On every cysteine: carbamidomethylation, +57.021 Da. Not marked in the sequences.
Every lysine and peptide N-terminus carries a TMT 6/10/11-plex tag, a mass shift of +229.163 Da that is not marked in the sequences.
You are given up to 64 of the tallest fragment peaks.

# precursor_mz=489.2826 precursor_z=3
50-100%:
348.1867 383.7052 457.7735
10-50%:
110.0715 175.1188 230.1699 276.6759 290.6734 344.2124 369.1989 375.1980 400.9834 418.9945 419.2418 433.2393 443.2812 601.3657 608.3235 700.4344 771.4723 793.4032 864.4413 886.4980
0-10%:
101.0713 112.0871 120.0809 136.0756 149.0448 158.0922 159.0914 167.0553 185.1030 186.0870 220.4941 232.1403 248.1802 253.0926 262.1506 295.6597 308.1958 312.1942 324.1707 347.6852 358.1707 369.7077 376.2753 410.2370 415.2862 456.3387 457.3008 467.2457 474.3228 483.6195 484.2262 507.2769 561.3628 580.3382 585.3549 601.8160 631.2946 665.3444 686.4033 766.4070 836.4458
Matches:
* NVHDAVLLAER | 99%
PTMs: only the fixed ones | Calculated monoisotopic mass: 1464.8252 Da | Intensity explained: 53% | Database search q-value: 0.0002 | Protein: ATP-binding cassette domain-containing protein (DQK91_08595, A0A6P1ZHH9) | Residues whose order the peaks leave open: A9-E10
Identified fragments:
- immonium H, 110.0715
- immonium R-NH3, 112.0871
- y1-NH3, 158.0922
- y1, 175.1188
- tag ion, 230.1699
- internal HD, 253.0926
- b3(2+), 290.6734
- b1, 344.2124
- b4(2+), 348.1867
- y3-NH3, 358.1707
- y3, 375.1980
- b5(2+), 383.7052
- a2, 415.2862
- b6(2+), 433.2393
- b2, 443.2812
- b3, 580.3382
- y5, 601.3657
- y6, 700.4344
- b5, 766.4070
- y7, 771.4723
- y8, 886.4980
Probably co-isolated: NLQTM[Oxidation]FDHGR [z=3] - y2 232.1403, y3 369.1989, y4 484.2262, b3 585.3549, y5 631.2946, b4 686.4033

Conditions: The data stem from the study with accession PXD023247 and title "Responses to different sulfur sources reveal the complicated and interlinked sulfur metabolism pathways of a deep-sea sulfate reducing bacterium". The sample comes from Oceanidesulfovibrio marinus. Experimental condition: run type: fraction series; strain: CS1; material: cells. Digestion: trypsin. The spectra come from Q Exactive Plus, and fragmentation was by HCD.